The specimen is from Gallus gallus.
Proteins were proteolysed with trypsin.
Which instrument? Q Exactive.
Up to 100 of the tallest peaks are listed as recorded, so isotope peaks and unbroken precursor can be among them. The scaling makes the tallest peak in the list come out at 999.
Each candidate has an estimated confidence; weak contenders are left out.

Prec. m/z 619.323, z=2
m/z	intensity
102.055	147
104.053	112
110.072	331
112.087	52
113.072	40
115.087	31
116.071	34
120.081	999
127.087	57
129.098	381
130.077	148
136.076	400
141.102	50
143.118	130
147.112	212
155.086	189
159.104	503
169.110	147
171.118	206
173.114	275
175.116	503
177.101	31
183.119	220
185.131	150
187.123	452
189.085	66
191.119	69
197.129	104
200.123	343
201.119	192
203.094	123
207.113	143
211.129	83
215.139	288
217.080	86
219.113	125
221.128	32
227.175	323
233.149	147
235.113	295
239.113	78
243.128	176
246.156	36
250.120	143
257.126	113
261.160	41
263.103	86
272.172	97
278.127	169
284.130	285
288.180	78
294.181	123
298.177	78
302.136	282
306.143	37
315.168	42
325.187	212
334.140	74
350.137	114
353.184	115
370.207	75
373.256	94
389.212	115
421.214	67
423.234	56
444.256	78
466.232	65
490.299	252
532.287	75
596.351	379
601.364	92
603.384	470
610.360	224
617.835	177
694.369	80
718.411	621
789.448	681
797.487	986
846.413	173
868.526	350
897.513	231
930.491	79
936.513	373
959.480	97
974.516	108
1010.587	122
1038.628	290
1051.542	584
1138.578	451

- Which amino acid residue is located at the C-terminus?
  The residue is arginine (R).

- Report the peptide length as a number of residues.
  11 residues.

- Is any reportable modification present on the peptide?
  No, none.

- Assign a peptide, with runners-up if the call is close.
  * VSDFADITTLR | firm

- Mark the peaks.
  175.116: y1, 490.299: y4, 603.384: y5, 718.411: y6, 789.448: y7, 936.513: y8, 1051.542: y9, 1138.578: y10, 302.136: b3, 334.140: int. DFA, 350.137: int. SDF, 112.087: imm. R-NH3, 120.081: imm. F

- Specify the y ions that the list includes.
  y1, y4, y5, y6, y7, y8, y9 and y10.

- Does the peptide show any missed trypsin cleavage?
  The peptide contains none.

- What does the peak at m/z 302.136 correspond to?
  The signal at m/z 302.136 corresponds to b3, namely the first 3 residues (VSD), charge 1+.

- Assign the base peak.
  mz=120.081; ion=imm. F; description=the immonium ion of phenylalanine